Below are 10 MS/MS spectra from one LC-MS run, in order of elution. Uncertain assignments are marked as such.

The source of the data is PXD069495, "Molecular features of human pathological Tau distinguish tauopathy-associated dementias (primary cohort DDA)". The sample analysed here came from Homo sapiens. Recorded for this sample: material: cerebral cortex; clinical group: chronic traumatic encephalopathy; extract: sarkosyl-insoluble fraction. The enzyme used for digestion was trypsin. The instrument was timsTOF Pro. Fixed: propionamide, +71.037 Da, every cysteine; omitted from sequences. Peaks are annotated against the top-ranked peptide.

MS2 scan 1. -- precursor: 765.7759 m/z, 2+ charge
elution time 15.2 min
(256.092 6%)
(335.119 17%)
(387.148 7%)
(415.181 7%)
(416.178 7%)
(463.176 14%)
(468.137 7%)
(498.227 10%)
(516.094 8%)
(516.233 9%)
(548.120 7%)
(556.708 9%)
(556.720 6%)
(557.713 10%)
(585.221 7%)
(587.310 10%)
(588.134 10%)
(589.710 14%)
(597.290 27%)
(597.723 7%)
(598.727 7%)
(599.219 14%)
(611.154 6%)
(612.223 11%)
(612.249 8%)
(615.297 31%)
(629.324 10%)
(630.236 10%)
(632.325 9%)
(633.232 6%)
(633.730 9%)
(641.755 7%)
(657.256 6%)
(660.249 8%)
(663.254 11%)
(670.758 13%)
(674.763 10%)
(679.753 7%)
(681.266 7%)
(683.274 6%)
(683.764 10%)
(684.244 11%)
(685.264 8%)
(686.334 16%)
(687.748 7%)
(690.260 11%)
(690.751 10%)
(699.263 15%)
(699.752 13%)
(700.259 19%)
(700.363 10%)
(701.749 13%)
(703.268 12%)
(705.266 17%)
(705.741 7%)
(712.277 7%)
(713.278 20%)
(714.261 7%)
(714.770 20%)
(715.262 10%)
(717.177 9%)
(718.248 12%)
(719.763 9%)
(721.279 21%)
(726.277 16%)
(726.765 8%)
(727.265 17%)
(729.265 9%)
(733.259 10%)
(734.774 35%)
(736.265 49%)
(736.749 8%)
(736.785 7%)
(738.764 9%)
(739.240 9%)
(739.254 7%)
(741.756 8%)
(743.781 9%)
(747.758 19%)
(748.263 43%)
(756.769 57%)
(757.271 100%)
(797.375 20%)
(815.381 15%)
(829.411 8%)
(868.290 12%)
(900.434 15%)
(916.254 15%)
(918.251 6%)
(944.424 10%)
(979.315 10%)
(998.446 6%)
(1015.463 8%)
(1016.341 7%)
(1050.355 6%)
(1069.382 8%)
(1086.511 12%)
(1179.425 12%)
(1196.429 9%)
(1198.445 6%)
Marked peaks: 335.119 [y4] | 463.176 [y5] | 663.254 [y7] | 916.254 [y9] | 516.233 [b4] | 615.297 [b5] | 686.334 [b6] | 868.290 [b7] | 1196.429 [b10] | 598.727 [b10++] | 699.263 [b13++] | 498.227 [b4-H2O] | 597.290 [b5-H2O] | 979.315 [b8-H2O] | 1050.355 [b9-H2O] | 589.710 [b10-H2O++] | 633.232 [b11-H2O++] | 633.730 [b11-NH3++] | 690.260 [b13-H2O++] | 690.751 [b13-NH3++] | 756.769 [precursor-H2O++] | 757.271 [precursor-NH3++] | 416.178 [int(EAQS)]
ID: EKEEVAEEAQSGGD plus an iron(III) ion in place of three protons (+52.911 Da), site not determined
Confidence: strong
Protein's organism: Homo sapiens

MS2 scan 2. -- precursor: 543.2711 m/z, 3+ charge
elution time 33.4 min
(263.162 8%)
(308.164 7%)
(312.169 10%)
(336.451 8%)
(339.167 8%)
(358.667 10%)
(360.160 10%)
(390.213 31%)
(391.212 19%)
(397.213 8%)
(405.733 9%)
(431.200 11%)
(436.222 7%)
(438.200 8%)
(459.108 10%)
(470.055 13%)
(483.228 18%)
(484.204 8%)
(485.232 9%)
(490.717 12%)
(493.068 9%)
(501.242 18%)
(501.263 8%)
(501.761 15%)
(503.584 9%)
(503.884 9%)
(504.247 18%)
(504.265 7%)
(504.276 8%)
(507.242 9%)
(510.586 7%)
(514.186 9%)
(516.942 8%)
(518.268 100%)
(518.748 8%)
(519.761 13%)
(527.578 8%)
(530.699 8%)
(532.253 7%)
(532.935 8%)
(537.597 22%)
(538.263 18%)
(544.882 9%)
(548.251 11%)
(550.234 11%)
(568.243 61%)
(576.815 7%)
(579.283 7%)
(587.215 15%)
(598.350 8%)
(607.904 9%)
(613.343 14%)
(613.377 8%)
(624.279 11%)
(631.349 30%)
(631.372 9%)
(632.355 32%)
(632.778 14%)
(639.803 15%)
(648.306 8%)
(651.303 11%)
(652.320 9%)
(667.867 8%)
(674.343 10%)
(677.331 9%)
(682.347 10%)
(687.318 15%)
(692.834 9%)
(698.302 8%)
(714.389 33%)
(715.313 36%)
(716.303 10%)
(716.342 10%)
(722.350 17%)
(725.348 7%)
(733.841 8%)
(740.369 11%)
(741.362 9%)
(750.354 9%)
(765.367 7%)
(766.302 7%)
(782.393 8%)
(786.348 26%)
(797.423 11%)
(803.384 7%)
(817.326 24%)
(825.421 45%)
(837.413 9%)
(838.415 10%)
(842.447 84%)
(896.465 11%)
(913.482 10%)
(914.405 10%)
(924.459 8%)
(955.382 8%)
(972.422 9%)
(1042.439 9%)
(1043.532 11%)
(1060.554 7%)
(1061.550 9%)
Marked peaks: no assignments
ID: unidentified

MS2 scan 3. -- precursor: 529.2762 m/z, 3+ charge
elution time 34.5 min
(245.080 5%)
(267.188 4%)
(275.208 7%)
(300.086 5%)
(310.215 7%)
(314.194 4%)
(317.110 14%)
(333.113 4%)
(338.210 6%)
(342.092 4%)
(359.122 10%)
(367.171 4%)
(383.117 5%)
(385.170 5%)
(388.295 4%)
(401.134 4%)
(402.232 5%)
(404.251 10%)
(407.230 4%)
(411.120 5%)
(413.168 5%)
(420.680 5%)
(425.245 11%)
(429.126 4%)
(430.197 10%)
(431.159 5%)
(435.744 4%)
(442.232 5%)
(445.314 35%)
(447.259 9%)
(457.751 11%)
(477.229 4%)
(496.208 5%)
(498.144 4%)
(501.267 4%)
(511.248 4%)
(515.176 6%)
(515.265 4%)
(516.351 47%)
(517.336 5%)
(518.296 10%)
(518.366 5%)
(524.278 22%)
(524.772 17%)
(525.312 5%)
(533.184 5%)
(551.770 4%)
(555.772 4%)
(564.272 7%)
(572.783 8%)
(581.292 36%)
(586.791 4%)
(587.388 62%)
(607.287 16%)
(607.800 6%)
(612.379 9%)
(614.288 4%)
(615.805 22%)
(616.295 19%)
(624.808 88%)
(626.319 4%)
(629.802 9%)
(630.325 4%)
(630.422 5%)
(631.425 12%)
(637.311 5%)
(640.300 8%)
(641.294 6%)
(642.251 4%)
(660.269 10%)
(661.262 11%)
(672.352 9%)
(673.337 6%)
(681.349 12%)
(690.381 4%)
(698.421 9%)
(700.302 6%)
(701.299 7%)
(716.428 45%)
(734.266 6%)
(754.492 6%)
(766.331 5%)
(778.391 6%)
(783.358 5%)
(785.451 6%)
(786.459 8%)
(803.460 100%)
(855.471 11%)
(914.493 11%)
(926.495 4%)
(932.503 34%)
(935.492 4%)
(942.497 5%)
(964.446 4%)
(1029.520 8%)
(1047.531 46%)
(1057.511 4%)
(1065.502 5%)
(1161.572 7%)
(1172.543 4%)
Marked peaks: 275.208 [y2] | 388.295 [y3] | 445.314 [y4] | 516.351 [y5] | 587.388 [y6] | 716.428 [y7] | 803.460 [y8] | 402.232 [y8++] | 932.503 [y9] | 1047.531 [y10] | 524.278 [y10++] | 1161.572 [y11] | 581.292 [y11++] | 624.808 [y12++] | 681.349 [y13++] | 338.210 [b3] | 425.245 [b4] | 783.358 [b7] | 698.421 [y7-H2O] | 785.451 [y8-H2O] | 914.493 [y9-H2O] | 457.751 [y9-H2O++] | 1029.520 [y10-H2O] | 515.265 [y10-H2O++] | 572.783 [y11-NH3++] | 615.805 [y12-H2O++] | 616.295 [y12-NH3++] | 672.352 [y13-H2O++] | 407.230 [b4-H2O] | 766.331 [b7-NH3] | 310.215 [a3] | 317.110 [int(SND)] | 359.122 [int(NDE)] | 430.197 [int(LSND)]
ID: [Glu->pyro-Glu]-ELLSNDESEAAGLKK
Confidence: moderate

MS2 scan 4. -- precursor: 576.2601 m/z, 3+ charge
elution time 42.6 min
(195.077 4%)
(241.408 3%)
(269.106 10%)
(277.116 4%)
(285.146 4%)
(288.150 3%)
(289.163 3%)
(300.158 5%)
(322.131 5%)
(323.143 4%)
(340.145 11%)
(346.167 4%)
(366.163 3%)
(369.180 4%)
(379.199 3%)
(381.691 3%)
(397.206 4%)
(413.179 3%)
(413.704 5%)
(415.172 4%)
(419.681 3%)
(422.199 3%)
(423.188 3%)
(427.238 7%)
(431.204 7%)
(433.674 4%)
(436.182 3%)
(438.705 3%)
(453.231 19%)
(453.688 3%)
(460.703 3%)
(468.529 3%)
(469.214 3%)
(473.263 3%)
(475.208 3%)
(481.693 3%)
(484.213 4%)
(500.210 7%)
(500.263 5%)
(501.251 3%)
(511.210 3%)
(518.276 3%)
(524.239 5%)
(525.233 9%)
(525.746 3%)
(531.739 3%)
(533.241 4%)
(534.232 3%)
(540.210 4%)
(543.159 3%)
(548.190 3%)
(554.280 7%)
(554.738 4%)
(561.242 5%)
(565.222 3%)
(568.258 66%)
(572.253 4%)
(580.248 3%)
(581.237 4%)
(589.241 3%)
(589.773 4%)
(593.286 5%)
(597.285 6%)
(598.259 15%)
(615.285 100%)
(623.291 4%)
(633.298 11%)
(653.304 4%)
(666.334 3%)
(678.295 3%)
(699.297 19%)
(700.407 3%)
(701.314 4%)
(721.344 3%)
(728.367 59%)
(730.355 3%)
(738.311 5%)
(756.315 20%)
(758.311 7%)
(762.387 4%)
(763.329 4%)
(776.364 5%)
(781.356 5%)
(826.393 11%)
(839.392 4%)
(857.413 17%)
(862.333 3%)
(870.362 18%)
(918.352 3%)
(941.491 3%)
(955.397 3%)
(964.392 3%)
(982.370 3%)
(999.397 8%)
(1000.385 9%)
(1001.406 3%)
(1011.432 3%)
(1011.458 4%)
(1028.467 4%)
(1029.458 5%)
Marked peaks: no assignments
ID: none found

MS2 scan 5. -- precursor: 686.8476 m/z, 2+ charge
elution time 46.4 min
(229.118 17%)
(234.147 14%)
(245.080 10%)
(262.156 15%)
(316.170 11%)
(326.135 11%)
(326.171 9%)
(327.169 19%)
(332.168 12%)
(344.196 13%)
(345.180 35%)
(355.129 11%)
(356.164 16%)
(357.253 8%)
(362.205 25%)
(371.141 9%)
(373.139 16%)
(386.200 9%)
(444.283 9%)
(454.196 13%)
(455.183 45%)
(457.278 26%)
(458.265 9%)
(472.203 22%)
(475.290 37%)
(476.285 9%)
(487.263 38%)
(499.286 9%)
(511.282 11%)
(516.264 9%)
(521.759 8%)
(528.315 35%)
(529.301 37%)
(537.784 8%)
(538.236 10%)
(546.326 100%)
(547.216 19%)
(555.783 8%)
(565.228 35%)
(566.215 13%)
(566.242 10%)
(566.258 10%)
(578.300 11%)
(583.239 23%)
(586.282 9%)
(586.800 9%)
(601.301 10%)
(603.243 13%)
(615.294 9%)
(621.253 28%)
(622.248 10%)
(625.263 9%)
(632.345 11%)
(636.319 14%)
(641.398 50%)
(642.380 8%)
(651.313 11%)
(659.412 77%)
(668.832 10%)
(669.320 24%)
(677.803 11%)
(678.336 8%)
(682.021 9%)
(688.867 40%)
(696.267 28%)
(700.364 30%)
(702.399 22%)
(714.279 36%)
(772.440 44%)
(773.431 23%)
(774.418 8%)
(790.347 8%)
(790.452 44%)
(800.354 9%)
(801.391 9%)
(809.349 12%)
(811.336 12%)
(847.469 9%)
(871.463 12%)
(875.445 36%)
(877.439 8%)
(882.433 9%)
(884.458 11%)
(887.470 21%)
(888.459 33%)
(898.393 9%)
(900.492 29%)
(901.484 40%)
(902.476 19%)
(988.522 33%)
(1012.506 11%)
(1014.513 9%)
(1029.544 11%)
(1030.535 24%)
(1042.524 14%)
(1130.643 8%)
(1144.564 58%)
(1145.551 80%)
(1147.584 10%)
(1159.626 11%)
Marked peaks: 234.147 [y2] | 362.205 [y3] | 475.290 [y4] | 546.326 [y5] | 659.412 [y6] | 790.452 [y7] | 1144.564 [y10] | 229.118 [b2] | 326.135 [b3] | 455.183 [b4] | 583.239 [b5] | 714.279 [b6] | 898.393 [b8] | 344.196 [y3-H2O] | 345.180 [y3-NH3] | 457.278 [y4-H2O] | 458.265 [y4-NH3] | 528.315 [y5-H2O] | 529.301 [y5-NH3] | 641.398 [y6-H2O] | 642.380 [y6-NH3] | 772.440 [y7-H2O] | 773.431 [y7-NH3] | 900.492 [y8-H2O] | 901.484 [y8-NH3] | 1029.544 [y9-H2O] | 1030.535 [y9-NH3] | 565.228 [b5-H2O] | 566.215 [b5-NH3] | 696.267 [b6-H2O] | 809.349 [b7-H2O] | 678.336 [precursor-NH3++] | 316.170 [int(MLA)] | 355.129 [int(D[Dehydrated]EQ)] | 454.196 [int(VD[Dehydrated]EQ)]
ID: EVD[Dehydrated]EQMLAIQSK
Confidence: weak
Also possible: EVDE[Dehydrated]QMLAIQSK (weak)

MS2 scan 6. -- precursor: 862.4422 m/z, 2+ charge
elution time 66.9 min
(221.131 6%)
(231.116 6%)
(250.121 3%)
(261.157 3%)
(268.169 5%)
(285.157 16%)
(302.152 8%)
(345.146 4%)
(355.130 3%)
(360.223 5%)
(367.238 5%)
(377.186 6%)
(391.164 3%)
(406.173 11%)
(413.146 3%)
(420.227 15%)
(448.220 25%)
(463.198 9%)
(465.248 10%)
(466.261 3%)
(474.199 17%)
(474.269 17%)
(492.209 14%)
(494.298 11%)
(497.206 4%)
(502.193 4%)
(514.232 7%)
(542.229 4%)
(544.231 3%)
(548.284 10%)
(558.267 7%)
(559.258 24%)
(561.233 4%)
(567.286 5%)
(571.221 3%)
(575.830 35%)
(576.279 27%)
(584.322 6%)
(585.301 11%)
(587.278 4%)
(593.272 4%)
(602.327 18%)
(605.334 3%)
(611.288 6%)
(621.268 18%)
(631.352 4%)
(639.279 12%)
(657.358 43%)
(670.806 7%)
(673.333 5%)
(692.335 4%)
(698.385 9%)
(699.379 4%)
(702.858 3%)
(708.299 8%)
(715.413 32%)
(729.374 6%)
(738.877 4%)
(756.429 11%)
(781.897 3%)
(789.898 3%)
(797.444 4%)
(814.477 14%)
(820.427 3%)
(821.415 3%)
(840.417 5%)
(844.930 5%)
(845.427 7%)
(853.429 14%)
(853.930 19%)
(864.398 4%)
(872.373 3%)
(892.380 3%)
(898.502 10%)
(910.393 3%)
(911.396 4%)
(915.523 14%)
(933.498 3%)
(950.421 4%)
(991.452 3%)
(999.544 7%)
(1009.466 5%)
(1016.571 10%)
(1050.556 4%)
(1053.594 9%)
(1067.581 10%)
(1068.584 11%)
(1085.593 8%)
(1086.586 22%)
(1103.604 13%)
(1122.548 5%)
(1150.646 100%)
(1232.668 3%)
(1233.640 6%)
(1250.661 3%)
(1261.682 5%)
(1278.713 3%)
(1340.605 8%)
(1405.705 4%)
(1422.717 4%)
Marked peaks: 261.157 [y2] | 360.223 [y3] | 474.269 [y4] | 602.327 [y5] | 715.413 [y6] | 814.477 [y7] | 915.523 [y8] | 1016.571 [y9] | 1085.593 [y10] | 1232.668 [y11] | 702.858 [y13++] | 377.186 [b4] | 492.209 [b5] | 639.279 [b6] | 708.299 [b7] | 910.393 [b9] | 1009.466 [b10] | 1122.548 [b11] | 585.301 [y5-NH3] | 698.385 [y6-NH3] | 797.444 [y7-NH3] | 898.502 [y8-NH3] | 999.544 [y9-NH3] | 1067.581 [y10-H2O] | 1068.584 [y10-NH3] | 729.374 [y14-H2O++] | 231.116 [b2-H2O] | 302.152 [b3-H2O] | 474.199 [b5-H2O] | 621.268 [b6-H2O] | 892.380 [b9-H2O] | 991.452 [b10-H2O] | 221.131 [a2] | 611.288 [a6] | 853.429 [precursor-H2O++] | 853.930 [precursor-NH3++] | 391.164 [int(AGDF)]
ID: FTAGDFS[Dehydrated]TTVIQNVNK
Confidence: moderate
Also possible: FTAGD[Dehydrated]FSTTVIQNVNK (very weak); FT[Dehydrated]AGDFSTTVIQNVNK (very weak)
Protein's organism: Homo sapiens

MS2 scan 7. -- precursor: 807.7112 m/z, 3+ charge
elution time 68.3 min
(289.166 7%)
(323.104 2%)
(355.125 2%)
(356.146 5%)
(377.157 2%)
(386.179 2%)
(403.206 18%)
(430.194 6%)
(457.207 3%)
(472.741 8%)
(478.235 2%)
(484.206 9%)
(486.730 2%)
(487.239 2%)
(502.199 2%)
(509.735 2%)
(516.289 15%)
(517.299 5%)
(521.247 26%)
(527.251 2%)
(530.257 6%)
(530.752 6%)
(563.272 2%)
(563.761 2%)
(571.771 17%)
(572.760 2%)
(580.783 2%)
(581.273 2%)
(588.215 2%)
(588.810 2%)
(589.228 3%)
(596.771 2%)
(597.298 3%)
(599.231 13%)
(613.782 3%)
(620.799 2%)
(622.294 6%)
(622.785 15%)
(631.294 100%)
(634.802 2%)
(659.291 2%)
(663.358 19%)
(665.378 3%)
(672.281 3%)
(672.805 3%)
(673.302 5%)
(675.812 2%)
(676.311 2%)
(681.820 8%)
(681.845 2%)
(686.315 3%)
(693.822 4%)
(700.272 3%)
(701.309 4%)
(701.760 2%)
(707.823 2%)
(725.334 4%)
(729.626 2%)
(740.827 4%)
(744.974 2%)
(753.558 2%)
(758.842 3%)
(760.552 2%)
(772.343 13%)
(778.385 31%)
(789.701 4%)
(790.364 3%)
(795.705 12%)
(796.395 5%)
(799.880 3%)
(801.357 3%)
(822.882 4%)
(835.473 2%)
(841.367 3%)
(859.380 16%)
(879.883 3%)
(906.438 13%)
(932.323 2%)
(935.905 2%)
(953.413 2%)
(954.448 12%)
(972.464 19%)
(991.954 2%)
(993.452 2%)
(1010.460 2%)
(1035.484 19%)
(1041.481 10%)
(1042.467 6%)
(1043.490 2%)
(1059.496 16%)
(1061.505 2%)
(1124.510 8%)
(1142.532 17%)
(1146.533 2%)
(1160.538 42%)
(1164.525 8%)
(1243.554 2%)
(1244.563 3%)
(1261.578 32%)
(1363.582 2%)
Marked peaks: 289.166 [y2] | 403.206 [y3] | 516.289 [y4] | 663.358 [y5] | 778.385 [y6] | 906.438 [y7] | 1035.484 [y8] | 1164.525 [y9] | 1261.578 [y10] | 631.294 [y10++] | 681.820 [y11++] | 725.334 [y12++] | 323.104 [b2] | 588.215 [b5] | 701.309 [b6] | 772.343 [b7] | 859.380 [b8] | 430.194 [b8++] | 972.464 [b9] | 486.730 [b9++] | 1059.496 [b10] | 530.257 [b10++] | 1160.538 [b11] | 580.783 [b11++] | 693.822 [b13++] | 879.883 [b16++] | 953.413 [b17++] | 386.179 [y3-NH3] | 509.735 [y8-NH3++] | 1146.533 [y9-H2O] | 1243.554 [y10-H2O] | 1244.563 [y10-NH3] | 622.294 [y10-H2O++] | 622.785 [y10-NH3++] | 672.805 [y11-H2O++] | 673.302 [y11-NH3++] | 841.367 [b8-H2O] | 954.448 [b9-H2O] | 1041.481 [b10-H2O] | 521.247 [b10-H2O++] | 1142.532 [b11-H2O] | 571.771 [b11-H2O++] | 356.146 [int(PEE)] | 484.206 [int(PEEQ)] | 599.231 [int(PEEQD)]
ID: [Formyl]-MYGAHLASISTPEEQDFINNR
Confidence: weak

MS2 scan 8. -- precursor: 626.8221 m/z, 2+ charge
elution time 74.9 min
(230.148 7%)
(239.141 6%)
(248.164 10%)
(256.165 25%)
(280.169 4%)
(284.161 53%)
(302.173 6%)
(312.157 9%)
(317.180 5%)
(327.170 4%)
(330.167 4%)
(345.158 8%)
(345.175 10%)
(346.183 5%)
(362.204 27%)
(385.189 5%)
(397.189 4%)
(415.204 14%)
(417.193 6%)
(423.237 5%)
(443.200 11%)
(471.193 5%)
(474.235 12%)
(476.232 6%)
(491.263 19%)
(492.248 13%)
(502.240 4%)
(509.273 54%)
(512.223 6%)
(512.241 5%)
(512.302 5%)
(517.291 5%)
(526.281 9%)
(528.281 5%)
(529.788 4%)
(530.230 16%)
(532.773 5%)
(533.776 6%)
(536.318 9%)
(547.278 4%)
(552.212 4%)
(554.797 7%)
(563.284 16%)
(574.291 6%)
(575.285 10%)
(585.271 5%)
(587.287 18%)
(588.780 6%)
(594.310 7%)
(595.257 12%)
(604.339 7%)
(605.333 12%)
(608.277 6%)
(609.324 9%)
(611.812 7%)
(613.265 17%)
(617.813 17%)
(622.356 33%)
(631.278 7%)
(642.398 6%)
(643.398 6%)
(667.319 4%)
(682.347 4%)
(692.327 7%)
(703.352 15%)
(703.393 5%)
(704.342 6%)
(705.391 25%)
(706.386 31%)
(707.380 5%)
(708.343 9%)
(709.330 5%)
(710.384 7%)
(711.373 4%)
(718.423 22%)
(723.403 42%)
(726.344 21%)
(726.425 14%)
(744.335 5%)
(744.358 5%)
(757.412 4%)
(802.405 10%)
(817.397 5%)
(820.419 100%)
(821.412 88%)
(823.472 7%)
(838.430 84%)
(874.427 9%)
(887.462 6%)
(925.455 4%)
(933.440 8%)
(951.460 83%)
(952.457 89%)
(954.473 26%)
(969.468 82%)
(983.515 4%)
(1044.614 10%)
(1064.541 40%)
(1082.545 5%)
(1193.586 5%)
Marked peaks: 248.164 [y2] | 362.204 [y3] | 509.273 [y4] | 622.356 [y5] | 723.403 [y6] | 820.419 [y7] | 951.460 [y8] | 476.232 [y8++] | 1064.541 [y9] | 532.773 [y9++] | 302.173 [b3] | 530.230 [b5] | 631.278 [b6] | 744.358 [b7] | 230.148 [y2-H2O] | 345.175 [y3-NH3] | 491.263 [y4-H2O] | 492.248 [y4-NH3] | 604.339 [y5-H2O] | 605.333 [y5-NH3] | 705.391 [y6-H2O] | 706.386 [y6-NH3] | 802.405 [y7-H2O] | 933.440 [y8-H2O] | 574.291 [y10-H2O++] | 284.161 [b3-H2O] | 415.204 [b4-H2O] | 512.223 [b5-H2O] | 613.265 [b6-H2O] | 726.344 [b7-H2O] | 617.813 [precursor-H2O++] | 312.157 [int(D[Dehydrated]TL)] | 952.457 [y8 iso1]
ID: STLMD[Dehydrated]TLFNTK
Confidence: moderate

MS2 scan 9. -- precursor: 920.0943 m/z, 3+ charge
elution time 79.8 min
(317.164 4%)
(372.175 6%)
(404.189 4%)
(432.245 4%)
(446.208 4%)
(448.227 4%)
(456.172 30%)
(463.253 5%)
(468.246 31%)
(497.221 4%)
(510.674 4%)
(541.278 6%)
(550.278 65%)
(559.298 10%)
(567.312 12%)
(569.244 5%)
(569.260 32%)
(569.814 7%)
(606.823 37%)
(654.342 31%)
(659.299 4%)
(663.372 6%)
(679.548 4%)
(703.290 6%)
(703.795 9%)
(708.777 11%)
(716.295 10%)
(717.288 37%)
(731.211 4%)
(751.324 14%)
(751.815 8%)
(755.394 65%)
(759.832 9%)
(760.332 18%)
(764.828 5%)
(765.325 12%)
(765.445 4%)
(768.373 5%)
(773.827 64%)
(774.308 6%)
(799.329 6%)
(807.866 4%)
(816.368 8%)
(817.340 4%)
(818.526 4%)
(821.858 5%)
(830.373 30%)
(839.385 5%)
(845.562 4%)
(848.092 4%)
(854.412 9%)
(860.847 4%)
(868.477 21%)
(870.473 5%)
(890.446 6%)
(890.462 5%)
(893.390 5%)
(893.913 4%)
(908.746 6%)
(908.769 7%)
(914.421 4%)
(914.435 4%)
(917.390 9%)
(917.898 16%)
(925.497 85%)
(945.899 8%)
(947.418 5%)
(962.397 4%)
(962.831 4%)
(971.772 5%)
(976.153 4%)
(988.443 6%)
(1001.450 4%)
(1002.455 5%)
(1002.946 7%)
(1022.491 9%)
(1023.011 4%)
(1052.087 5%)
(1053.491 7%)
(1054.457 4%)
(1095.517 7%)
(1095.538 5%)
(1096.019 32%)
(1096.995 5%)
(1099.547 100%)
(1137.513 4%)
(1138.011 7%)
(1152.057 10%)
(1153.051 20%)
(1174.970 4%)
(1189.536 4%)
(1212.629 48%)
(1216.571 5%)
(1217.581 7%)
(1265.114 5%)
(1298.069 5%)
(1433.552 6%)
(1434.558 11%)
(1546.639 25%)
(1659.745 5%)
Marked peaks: no assignments
ID: unidentified

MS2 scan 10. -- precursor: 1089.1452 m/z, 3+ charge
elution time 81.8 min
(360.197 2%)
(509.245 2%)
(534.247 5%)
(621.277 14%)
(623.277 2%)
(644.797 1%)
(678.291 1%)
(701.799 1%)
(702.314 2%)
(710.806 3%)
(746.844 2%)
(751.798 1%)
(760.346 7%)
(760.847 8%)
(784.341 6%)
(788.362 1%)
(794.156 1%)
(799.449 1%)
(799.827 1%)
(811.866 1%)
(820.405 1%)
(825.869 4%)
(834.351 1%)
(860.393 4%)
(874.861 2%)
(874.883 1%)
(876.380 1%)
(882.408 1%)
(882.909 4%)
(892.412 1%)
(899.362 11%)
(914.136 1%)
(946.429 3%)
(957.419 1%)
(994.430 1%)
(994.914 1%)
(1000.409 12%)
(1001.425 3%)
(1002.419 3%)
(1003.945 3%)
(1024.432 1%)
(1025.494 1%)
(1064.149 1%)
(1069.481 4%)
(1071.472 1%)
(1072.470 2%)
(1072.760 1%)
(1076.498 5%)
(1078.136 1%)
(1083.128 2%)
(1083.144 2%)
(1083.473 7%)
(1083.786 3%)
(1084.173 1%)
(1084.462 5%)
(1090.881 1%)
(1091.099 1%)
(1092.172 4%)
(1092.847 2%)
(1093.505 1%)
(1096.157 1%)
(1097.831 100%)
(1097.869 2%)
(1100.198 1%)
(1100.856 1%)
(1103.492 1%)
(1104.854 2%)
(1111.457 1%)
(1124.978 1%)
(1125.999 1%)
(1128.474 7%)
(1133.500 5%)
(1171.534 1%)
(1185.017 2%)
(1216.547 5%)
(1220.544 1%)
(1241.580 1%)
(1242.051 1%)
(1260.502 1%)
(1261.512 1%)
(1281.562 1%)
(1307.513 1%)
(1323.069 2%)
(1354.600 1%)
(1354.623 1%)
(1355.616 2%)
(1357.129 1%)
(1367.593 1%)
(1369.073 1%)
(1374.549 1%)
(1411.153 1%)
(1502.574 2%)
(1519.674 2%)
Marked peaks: 360.197 [y3] | 534.247 [y4] | 621.277 [y5] | 784.341 [y6] | 899.362 [y7] | 1000.409 [y8] | 1128.474 [y9] | 1374.549 [y11] | 1502.574 [y12] | 751.798 [y12++] | 509.245 [b5] | 1072.470 [b10] | 710.806 [b13++] | 1519.674 [b14] | 760.346 [b14++] | 825.869 [b15++] | 882.408 [b16++] | 946.429 [b17++] | 1003.945 [b18++] | 1069.481 [b19++] | 1133.500 [b20++] | 1323.069 [b23++] | 1111.457 [y9-NH3] | 799.827 [y13-NH3++] | 701.799 [b13-H2O++] | 1124.978 [b20-NH3++] | 1083.128 [precursor-H2O+++] | 1083.473 [precursor-NH3+++] | 760.847 [b14++ iso1]
ID: VSQGHN[Deamidated]GDLYFSNVMLQDMQTDYSCNAR
Confidence: moderate
Also possible: VSQGHNGDLYFSN[Deamidated]VMLQDMQTDYSCNAR (very weak)
Protein's organism: Homo sapiens